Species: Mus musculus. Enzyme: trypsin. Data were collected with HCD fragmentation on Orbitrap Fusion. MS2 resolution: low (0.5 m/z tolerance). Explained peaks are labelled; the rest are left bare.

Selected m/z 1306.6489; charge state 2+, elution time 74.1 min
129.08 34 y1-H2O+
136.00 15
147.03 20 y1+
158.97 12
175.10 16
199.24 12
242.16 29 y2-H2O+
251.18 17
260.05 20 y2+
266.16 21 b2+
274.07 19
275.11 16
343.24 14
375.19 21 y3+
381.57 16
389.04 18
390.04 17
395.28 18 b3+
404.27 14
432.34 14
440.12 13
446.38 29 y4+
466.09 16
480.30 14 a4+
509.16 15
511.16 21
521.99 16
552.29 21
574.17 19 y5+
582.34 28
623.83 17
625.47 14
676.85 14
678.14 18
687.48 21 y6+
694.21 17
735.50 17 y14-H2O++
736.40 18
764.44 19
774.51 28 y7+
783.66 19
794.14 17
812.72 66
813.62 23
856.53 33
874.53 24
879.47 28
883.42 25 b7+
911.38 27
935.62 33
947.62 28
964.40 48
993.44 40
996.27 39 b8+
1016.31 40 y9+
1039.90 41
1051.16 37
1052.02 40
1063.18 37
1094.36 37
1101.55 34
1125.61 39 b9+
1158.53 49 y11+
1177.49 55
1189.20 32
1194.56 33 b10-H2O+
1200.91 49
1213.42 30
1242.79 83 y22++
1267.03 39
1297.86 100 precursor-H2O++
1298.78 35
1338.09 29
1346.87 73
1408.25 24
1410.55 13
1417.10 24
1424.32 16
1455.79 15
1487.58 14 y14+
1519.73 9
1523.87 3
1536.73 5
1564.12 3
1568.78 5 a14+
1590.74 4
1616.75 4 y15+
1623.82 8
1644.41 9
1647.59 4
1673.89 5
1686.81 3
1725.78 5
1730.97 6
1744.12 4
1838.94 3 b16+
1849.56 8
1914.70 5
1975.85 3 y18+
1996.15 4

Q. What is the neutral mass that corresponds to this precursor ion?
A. 2611.283 Da, obtained as 2 × (m/z − 1.00728).

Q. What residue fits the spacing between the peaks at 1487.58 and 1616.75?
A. They sit 129.17 apart, and that matches glutamate (E) (residue mass 129.04).

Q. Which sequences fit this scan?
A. KHELEMDLESLEAANQSLQADLK - high, 99%